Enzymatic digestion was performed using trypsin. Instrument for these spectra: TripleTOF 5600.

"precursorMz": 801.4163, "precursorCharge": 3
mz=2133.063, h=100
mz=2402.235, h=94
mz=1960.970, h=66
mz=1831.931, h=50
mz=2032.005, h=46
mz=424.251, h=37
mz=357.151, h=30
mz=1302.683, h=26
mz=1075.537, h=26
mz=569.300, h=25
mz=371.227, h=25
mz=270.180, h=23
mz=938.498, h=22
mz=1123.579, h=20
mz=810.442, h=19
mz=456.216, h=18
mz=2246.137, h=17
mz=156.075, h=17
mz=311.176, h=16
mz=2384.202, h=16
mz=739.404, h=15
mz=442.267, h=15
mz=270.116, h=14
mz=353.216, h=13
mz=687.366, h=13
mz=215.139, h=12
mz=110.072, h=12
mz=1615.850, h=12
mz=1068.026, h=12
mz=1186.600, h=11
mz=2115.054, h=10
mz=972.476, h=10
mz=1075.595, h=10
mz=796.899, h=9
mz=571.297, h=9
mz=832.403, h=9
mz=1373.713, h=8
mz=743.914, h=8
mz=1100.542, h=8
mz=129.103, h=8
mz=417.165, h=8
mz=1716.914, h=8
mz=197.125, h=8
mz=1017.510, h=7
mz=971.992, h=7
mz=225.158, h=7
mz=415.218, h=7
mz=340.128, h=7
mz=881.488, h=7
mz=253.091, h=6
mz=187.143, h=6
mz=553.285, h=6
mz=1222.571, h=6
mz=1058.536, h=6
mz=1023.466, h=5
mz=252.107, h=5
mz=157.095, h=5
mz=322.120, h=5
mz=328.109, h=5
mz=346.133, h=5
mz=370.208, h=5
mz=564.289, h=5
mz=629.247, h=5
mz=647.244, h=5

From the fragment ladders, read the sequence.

Precursor m/z = 801.4163, charge = 3+, neutral mass = 2401.227 Da.

From the C-terminus, the y series, with water plus one proton (19.018) as its origin:
y1 156.075: +137.057 = H
y2 270.116: +114.041 = N
y3 357.151: +87.035 = S
y4 456.216: +99.065 = V
y5 569.300: +113.084 = L/I
y7 739.404: +170.104 = a gap, perhaps A + V, or G + L/I
y8 810.442: +71.038 = A
y9 881.488: +71.046 = A
y10 938.498: +57.010 = G
y(n) 1302.683: +364.185 = residues not identified by this step
y(n) 1373.713: +71.030 = A
y(n) 1615.850: +242.137 = a gap, perhaps E + L/I, or K + N
y(n) 1716.914: +101.064 = T
y(n) 1831.931: +115.017 = D
y(n) 1960.970: +129.039 = E
y(n) 2032.005: +71.035 = A
y(n) 2133.063: +101.058 = T
y(n) 2246.137: +113.074 = L/I
Whole peptide (MH+) minus the last y ion: 156.10 = a gap, perhaps R, or G + V

Starting from a proton (1.007), the b series reads from the N-terminus:
b(n) 157.095: +156.088 = a gap, perhaps R, or G + V
b(n) 270.180: +113.085 = L/I
b(n) 371.227: +101.047 = T
b(n) 442.267: +71.040 = A
b(n) 571.297: +129.030 = E
b(n) 1100.542: +529.245 = residues not identified by this step

That gives [156.088]LTAEDT[242.137]A[364.185]GAA[170.104]LVSNH; these steps do not settle the rest. L stands for leucine or isoleucine, which have the same mass.

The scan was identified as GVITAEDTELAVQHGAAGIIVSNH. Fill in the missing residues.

The gap of 156.088 is GV, calculated 156.090.
The gap of 242.137 is EL, calculated 242.127.
The gap of 364.185 is VQH, calculated 364.186.
The gap of 170.104 is GI, calculated 170.106.
Whole peptide: calculated 2401.224 Da, measured 2401.227.

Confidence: 99%
Annotated peaks: immonium H = 110.07 | a_2+ = 129.10 | y_1+ = 156.08 | b_2+ = 157.10 | int. IT-CO = 187.14 | int. IT = 215.14 | y_2-H2O+ = 252.11 | y_2-NH3+ = 253.09 | y_2+ = 270.12 | b_3+ = 270.18 | y_3-NH3+ = 340.13 | b_4-H2O+ = 353.22 | y_3+ = 357.15 | y_7++ = 370.21 | b_4+ = 371.23 | int. ITAE = 415.22 | b_5-H2O+ = 424.25 | b_5+ = 442.27 | y_4+ = 456.22 | y_5+ = 569.30 | b_6+ = 571.30 | y_14++ = 687.37 | y_7+ = 739.40 | y_15++ = 743.91 | b_16++ = 796.90 | y_8+ = 810.44 | b_17++ = 832.40 | y_9+ = 881.49 | y_10+ = 938.50 | y_19-H2O++ = 971.99 | y_19-NH3++ = 972.48 | y_11-NH3+ = 1058.54 | b_11+ = 1100.54 | y_22++ = 1123.58 | y_12-NH3+ = 1186.60 | y_13+ = 1302.68 | y_14+ = 1373.71 | y_16+ = 1615.85 | y_17+ = 1716.91 | y_18+ = 1831.93 | y_19+ = 1960.97 | y_20+ = 2032.01 | y_21-H2O+ = 2115.05 | y_21+ = 2133.06 | y_22+ = 2246.14 | parent+ = 2402.24